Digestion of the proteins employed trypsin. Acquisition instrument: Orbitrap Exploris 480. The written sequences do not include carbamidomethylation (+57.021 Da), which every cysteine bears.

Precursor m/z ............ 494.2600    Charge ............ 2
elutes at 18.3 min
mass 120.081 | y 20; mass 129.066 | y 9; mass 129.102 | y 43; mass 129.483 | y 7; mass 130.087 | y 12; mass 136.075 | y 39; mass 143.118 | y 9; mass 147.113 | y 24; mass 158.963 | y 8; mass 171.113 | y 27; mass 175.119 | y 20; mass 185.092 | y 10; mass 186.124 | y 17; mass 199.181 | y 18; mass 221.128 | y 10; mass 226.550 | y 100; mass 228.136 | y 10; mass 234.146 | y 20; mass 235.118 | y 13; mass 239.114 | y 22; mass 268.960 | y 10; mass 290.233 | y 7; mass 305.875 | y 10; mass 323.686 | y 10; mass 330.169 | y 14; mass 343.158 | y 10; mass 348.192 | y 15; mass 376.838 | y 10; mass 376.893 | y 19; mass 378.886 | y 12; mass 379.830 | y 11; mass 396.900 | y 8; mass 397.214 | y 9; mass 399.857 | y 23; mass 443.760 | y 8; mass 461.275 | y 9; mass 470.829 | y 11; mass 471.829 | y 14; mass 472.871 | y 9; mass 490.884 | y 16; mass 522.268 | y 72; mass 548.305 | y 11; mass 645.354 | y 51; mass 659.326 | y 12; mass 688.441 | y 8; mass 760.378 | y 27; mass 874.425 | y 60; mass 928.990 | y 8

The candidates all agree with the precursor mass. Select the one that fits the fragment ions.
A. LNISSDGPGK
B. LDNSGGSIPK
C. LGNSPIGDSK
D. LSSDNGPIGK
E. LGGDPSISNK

Option: E; peptide: LGGDPSISNK.

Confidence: 99%
Fragment annotation: 874.425 y(9), 645.354 y(6), 129.102 y(1)-H2O, 171.113 b(2), 760.378 y(7), 147.113 y(1), 348.192 y(3), 130.087 y(1)-NH3, 548.305 y(5), 343.158 b(4), 228.136 b(3), 143.118 a(2), 461.275 y(4)